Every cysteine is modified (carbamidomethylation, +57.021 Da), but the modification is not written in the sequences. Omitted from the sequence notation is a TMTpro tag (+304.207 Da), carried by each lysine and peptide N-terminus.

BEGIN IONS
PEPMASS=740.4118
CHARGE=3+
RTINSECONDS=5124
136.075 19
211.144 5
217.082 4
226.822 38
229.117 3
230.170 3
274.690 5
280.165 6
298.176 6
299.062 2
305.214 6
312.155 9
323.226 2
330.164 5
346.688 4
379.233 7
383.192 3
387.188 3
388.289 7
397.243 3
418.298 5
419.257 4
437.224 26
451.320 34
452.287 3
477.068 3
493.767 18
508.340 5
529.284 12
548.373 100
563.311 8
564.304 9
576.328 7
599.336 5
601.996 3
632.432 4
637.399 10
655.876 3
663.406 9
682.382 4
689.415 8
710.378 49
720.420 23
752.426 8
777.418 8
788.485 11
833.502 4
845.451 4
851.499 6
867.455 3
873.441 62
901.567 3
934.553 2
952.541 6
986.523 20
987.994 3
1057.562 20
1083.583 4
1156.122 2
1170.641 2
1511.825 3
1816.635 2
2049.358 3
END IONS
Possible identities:
- NGSFYIALDTLGDPK 0.99
Formula: C89[13C]14H161N19[15N]4O30 | Monoisotopic mass: 2218.2131 Da | Intensity explained: 59% | Organism: Bdellovibrio bacteriovorus | Neutral mass: 2218.214 Da
Ions assigned:
451.320 → y1 +K
548.373 → y2 +P
274.690 → y2(2+)
720.420 → y4 +GD
833.502 → y5 +L
934.553 → y6 +T
419.257 → b1 +N
563.311 → b3 +GS
710.378 → b4 +F
873.441 → b5 +Y
986.523 → b6 +I
1057.562 → b7 +A
1170.641 → b8 +L
682.382 → a4
845.451 → a5
217.082 → int DT
229.117 → int LD
312.155 → int LDT-H2O
330.164 → int LDT
383.192 → int LGDP
387.188 → int DTLG
136.075 → immonium Y
305.214 → tag ion

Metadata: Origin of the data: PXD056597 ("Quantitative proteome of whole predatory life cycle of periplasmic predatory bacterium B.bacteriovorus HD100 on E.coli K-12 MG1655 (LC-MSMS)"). Organism of origin: Bdellovibrio bacteriovorus HD100. The digesting enzyme was trypsin. Mass spectrometer used: Orbitrap Fusion Lumos.